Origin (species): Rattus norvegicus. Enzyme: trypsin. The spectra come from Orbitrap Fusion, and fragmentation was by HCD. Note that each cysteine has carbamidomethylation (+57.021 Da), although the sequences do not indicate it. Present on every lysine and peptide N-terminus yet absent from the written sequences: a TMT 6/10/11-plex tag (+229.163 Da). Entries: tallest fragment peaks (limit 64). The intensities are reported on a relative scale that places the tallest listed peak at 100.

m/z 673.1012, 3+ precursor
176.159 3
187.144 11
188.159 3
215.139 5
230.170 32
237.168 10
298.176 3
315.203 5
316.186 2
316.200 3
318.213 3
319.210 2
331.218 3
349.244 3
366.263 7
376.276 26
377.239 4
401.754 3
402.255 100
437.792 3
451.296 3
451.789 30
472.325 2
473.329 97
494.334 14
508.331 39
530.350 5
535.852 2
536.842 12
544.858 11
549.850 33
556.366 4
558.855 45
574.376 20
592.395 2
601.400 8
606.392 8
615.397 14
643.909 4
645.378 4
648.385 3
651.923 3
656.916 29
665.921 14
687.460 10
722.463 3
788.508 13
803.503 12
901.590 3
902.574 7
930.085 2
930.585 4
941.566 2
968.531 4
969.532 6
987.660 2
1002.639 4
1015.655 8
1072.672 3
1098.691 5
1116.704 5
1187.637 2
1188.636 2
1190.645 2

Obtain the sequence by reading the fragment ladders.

The 3+ precursor at m/z 673.1012 corresponds to a neutral mass of 2016.282 Da.

y series (read from the C-terminus; start 19.018, water plus a proton):
y1 376.276: +357.258 = K(+229.16)
y2 473.329: +97.053 = P
y3 574.376: +101.047 = T
y4 687.460: +113.084 = L/I
y5 788.508: +101.048 = T
y6 901.590: +113.082 = L/I
y7 1002.639: +101.049 = T
Remaining mass between the last y ion and MH+: 1014.65 = unidentified residues

We read the b series from the N-terminus, starting from a proton (1.007):
b1 331.218: +330.211 = T with the terminal +229.16
b3 803.503: +472.285 = a gap that fits D + K(+229.16) (order open)
b4 902.574: +99.071 = V
b5 1015.655: +113.081 = L/I
b6 1116.704: +101.049 = T

So far the sequence reads T<gap 472.285>VLTLTLTPK, with masses in place of the unread parts. L is written for L/I.

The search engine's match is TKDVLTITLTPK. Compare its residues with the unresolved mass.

K[TMT6plex]D weighs 472.285, for the gap of 472.285.
The peptide's calculated mass is 2016.280 Da.

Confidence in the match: high, 99%
Peaks accounted for: 187.14 = internal-LT-CO, 215.14 = internal-LT, 230.17 = cleaved tag, 237.17 = y2++, 298.18 = internal-TIT-H2O, 316.19 = internal-TIT, 331.22 = b1, 376.28 = y1, 402.26 = b3++, 451.30 = y6++, 451.79 = b4++, 473.33 = y2, 508.33 = b5++, 549.85 = b6-H2O++, 556.37 = y3-H2O, 558.86 = b6++, 574.38 = y3, 606.39 = b7-H2O++, 615.40 = b7++, 656.92 = b8-H2O++, 665.92 = b8++, 687.46 = y4, 722.46 = b9++, 788.51 = y5, 803.50 = b3, 901.59 = y6, 902.57 = b4, 987.66 = a5, 1002.64 = y7, 1015.66 = b5, 1098.69 = b6-H2O, 1116.70 = b6